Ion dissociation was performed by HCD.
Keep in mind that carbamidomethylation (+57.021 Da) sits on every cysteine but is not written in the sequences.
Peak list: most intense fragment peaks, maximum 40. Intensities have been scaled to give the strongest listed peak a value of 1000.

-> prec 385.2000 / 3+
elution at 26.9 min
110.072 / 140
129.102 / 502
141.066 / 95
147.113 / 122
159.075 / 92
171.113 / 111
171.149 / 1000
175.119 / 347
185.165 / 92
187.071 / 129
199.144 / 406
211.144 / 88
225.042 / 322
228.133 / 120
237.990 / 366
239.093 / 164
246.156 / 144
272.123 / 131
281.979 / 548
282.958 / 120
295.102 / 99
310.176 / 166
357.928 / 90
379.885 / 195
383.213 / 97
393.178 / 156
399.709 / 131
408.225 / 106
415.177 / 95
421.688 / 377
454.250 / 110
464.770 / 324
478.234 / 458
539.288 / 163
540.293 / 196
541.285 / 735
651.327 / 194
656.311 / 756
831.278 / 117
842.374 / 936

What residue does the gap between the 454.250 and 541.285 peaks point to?
A gap of 87.035 fits serine (S), residue mass 87.032.

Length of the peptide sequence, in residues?
Peptide length = 11 residues.

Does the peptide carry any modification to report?
Negative.

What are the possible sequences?
VVLGEDSAHAR
How sure: 90%
Other candidates: -

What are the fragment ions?
171.149 -> a2, 842.374 -> y8, 656.311 -> y6, 541.285 -> y5, 478.234 -> y9 2+, 199.144 -> b2, 421.688 -> y8 2+, 175.119 -> y1, 393.178 -> y7 2+, 246.156 -> y2, 110.072 -> imm H, 187.071 -> int GE, 171.113 -> int LG, 454.250 -> y4, 383.213 -> y3, 141.066 -> int SA-H2O, 159.075 -> int SA